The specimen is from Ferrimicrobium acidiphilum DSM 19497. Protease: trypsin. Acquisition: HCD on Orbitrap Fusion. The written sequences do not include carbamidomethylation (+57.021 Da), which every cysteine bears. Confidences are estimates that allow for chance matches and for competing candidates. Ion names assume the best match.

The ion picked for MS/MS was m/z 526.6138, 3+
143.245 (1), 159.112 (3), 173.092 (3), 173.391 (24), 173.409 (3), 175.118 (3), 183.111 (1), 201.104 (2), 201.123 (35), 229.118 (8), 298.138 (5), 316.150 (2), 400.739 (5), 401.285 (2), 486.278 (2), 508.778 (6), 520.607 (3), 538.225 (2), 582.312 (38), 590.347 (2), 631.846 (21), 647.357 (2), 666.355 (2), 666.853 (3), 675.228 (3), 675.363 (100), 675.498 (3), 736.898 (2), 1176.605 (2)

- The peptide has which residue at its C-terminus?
  Arginine, symbol R.

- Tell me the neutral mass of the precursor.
  The neutral mass is 1576.820 Da, from (m/z − 1.00728) × 3.

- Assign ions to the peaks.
  175.118 (y1), 201.123 (a2), 229.118 (b2), 298.138 (b3-H2O), 316.150 (b3), 400.739 (y6++), 401.285 (y3), 508.778 (y8++), 520.607 (precursor-H2O+++), 582.312 (y9++), 631.846 (y10++), 666.355 (y11-H2O++), 666.853 (y11-NH3++), 675.363 (y11++)

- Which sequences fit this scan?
  DLSVFTDRNELLR (prob. 0.99)